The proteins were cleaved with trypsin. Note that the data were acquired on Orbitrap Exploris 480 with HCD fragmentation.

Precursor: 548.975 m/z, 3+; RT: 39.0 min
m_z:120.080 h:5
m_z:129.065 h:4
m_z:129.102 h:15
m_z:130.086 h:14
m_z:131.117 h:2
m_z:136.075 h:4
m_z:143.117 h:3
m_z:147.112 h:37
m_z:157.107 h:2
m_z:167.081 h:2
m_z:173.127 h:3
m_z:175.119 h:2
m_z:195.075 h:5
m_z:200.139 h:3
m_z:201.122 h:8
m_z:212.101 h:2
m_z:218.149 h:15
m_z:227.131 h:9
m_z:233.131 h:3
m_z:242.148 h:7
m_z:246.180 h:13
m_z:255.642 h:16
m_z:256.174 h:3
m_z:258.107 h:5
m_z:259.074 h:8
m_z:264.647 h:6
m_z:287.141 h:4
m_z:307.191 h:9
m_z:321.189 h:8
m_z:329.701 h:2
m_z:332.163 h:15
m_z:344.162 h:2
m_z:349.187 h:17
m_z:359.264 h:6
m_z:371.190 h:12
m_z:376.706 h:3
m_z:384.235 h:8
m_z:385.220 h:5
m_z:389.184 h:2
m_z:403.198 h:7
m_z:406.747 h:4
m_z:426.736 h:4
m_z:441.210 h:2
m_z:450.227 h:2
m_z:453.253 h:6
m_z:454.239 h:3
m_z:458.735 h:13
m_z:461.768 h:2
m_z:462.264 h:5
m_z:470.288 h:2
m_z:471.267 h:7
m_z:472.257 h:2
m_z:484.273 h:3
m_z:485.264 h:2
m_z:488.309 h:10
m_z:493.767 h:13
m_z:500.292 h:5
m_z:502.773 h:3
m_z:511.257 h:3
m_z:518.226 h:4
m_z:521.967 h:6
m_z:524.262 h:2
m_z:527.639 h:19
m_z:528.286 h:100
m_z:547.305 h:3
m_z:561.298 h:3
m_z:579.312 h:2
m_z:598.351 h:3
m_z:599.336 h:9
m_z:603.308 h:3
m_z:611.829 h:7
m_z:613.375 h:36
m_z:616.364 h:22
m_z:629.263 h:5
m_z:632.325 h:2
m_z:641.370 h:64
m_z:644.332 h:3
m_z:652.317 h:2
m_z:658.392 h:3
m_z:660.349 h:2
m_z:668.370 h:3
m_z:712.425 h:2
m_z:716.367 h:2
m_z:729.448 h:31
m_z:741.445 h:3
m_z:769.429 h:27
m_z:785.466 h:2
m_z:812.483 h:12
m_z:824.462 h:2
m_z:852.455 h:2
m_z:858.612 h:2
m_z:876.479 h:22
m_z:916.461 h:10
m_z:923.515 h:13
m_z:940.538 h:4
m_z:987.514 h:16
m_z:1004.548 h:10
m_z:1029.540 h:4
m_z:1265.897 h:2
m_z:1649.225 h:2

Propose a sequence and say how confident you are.
RVQSGIQM(+15.99)LQEIVK - 99%

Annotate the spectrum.
ion	m/z
b2-NH3^2	120.08
y1-H2O	129.10
y1-NH3	130.09
y1	147.11
b4-H2O^2	227.13
internal IQ	242.15
y2	246.18
b5-H2O^2	255.64
b2	256.17
internal QE	258.11
b5^2	264.65
b6^2	321.19
y3	359.26
internal LQE	371.19
b7-NH3^2	376.71
b3	384.24
b7^2	385.22
internal IQM(+15.99)	389.18
b8-NH3^2	450.23
b4-H2O	453.25
b4-NH3	454.24
b8^2	458.74
b4	471.27
internal LQEI	484.27
y4	488.31
y8-H2O^2	493.77
a5	500.29
y8^2	502.77
b5-NH3	511.26
internal M(+15.99)LQE	518.23
precursor-CH4SO^3	527.64
b5	528.29
b10^2	579.31
y5-H2O	598.35
y5-NH3	599.34
a6	613.38
y5	616.36
b6	641.37
y6-NH3	712.43
y6	729.45
b7	769.43
y7-CH4SO	812.48
y7	876.48
b8	916.46
y8-CH4SO	940.54
y8-NH3	987.51
y8	1004.55
b9	1029.54

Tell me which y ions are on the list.
y1, y2, y3, y4, y5, y6, y7 and y8.

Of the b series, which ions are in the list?
b2, b3, b4, b5, b6, b7, b8, b9 and b10.

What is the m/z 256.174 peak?
The ion b2 gives the peak at m/z 256.174; it corresponds to the first 2 residues (RV), charge 1+.